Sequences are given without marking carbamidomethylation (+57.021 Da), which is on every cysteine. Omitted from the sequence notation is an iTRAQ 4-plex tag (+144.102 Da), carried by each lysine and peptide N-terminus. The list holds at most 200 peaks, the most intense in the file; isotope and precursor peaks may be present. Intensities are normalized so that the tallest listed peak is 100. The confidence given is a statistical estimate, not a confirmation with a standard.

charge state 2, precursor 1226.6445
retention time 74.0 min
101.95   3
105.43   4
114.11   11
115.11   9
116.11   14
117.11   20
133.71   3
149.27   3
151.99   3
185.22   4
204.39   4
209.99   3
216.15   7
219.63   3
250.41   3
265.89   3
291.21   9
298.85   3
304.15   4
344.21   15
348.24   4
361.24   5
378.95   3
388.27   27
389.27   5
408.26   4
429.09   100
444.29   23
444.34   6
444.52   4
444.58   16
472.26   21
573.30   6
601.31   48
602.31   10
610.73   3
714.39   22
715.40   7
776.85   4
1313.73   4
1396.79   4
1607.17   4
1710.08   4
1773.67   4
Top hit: AQQELVPPQQQAS(+79.97)PPQLPK
Confidence in the match: good
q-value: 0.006
Protein: Protein transport protein Sec16A (SEC16A, O15027)
Residues whose order the peaks leave open: V6-L17
Interpreted peaks:
* 601.31 = b_4
* 388.27 = y_2
* 714.39 = b_5
* 472.26 = b_3
* 117.11 = tag reporter
* 344.21 = b_2
* 116.11 = tag reporter
* 114.11 = tag reporter
* 602.31 = b_4 isotope
* 291.21 = y_1
* 115.11 = tag reporter
* 216.15 = b_1
* 715.40 = b_5 isotope
* 573.30 = a_4
* 389.27 = y_2 isotope

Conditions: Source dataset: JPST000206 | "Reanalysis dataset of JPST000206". Derived from Homo sapiens. enzyme=trypsin. MS used: LTQ Orbitrap Velos.